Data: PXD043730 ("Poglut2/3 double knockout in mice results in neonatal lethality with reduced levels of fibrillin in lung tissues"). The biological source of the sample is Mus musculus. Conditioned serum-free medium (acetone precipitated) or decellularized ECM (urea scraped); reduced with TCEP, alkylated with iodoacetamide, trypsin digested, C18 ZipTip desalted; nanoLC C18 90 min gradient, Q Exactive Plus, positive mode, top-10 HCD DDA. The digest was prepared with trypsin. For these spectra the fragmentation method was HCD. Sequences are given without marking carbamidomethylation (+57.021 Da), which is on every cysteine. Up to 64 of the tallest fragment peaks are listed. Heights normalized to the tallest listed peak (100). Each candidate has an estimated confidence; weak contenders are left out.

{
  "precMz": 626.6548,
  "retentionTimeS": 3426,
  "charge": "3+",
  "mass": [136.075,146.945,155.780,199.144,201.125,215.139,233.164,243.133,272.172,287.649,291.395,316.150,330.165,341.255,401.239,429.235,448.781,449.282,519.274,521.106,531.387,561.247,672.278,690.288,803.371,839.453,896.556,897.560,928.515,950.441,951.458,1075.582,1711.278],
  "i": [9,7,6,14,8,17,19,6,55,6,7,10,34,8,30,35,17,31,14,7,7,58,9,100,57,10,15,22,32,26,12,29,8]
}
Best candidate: KVLGVESGSAFLECEPR (90%)
Modifications: only the fixed ones; Chemical formula: C81H132N22O27S; Precursor error: +3.9 ppm; Bond coverage: 7 of 16; Protein: Semaphorin-3B (Sema3b, Q62177); Position in protein: 578-594; Protein's organism: Mus musculus; Measured neutral mass: 1876.943 Da; Order taken from the database: K1-L3, G4-S9, C14-E15, P16-R17
Fragment ions: 690.288 = y(5); 561.247 = y(4); 803.371 = y(6); 272.172 = y(2); 429.235 = b(9)^2+; 928.515 = b(10); 1075.582 = b(11); 950.441 = y(7); 215.139 = int. LE-CO; 316.150 = int. VES; 839.453 = b(9)-H2O; 672.278 = y(5)-H2O; 341.255 = b(3); 243.133 = int. LE